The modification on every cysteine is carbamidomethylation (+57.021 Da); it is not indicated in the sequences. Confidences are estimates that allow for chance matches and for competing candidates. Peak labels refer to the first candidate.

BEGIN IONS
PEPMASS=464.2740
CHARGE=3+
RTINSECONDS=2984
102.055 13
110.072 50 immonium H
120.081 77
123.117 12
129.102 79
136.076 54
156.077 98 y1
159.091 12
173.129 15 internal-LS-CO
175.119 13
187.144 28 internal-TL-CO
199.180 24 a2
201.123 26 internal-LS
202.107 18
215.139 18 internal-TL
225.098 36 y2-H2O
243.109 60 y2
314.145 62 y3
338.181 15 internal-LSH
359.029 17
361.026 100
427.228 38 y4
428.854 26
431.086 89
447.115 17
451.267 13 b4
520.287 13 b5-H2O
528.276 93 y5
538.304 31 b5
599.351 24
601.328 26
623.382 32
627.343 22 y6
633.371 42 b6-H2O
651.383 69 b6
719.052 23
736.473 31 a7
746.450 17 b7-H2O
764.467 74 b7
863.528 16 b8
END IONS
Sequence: LLSHSLLVTLASH
Probability: 99%
PTMs: none
Molecular formula: C63H107N17O18
Calculated mass: 1389.7980 Da
Bond coverage: 9 of 12
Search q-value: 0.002
Protein: Hemoglobin subunit alpha (HBA, P01966)
Location: 101-113
Species: Bos taurus
Precursor neutral mass: 1389.800 Da
Order not fixed by the main ion series: L1-H4

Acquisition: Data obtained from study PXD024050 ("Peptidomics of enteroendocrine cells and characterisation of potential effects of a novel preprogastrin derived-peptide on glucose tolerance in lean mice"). The specimen is from Mus musculus. Sample preparation did not include digestion with a protease. Instrument = Q Exactive.